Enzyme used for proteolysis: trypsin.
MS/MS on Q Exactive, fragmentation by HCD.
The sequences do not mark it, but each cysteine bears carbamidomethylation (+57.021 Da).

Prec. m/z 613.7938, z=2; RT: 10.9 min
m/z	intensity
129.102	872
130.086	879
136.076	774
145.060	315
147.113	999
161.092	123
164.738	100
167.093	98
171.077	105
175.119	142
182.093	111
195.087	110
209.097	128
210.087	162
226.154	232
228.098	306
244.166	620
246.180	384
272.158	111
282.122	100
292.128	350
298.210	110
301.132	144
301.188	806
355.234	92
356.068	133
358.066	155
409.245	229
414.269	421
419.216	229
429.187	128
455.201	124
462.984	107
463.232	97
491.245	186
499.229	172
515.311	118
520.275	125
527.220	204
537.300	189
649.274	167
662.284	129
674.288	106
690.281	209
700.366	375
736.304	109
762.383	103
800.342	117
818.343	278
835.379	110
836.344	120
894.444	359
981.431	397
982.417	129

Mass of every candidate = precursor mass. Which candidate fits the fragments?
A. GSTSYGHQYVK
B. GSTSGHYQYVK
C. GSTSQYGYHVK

Best fit: B

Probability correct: 99%
Labelled peaks:
- 129.102: y1-18
- 130.086: y1-17
- 136.076: imm Y
- 145.060: b2
- 147.113: y1
- 167.093: internal GH-28
- 195.087: internal GH
- 228.098: b3-18
- 246.180: y2
- 282.122: internal SGH
- 292.128: internal YQ
- 409.245: y3
- 419.216: y6^2+
- 429.187: internal HYQ
- 491.245: y8^2+
- 499.229: a6
- 520.275: y4-17
- 527.220: b6
- 537.300: y4
- 662.284: a7
- 690.281: b7
- 700.366: y5
- 800.342: b8-18
- 818.343: b8
- 894.444: y7